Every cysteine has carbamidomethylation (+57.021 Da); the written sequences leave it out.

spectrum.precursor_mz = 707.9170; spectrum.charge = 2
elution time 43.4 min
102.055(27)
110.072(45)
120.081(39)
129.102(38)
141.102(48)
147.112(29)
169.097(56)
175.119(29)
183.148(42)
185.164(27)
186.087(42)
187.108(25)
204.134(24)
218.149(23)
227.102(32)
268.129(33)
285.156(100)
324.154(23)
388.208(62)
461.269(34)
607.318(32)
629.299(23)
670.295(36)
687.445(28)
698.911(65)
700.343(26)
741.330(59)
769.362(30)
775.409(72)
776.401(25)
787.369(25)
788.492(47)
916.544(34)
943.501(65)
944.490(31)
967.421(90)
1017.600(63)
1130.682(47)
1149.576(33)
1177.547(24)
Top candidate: QGVLTQTLLTAAAK, probability 0.99
Calculated monoisotopic mass: 1413.8191 Da; Explained intensity: 36%; Protein: AP-1 complex subunit gamma (TGGT1_313670, S7UTL3); Location: 537-550; Measured neutral mass: 1413.819 Da
Peak labels:
y(1): 147.112
y(2): 218.149
y(5): 461.269
y(7): 687.445
y(8): 788.492
y(9): 916.544
y(10): 1017.600
y(11): 1130.682
b(2): 186.087
b(3): 285.156
y(1)-H2O: 129.102
b(3)-NH3: 268.129
precursor-H2O²⁺: 698.911

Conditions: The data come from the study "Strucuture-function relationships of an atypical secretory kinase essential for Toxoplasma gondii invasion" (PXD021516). The sample was taken from Toxoplasma gondii GT1. Digestion of the proteins employed trypsin. The data come from Q Exactive Plus.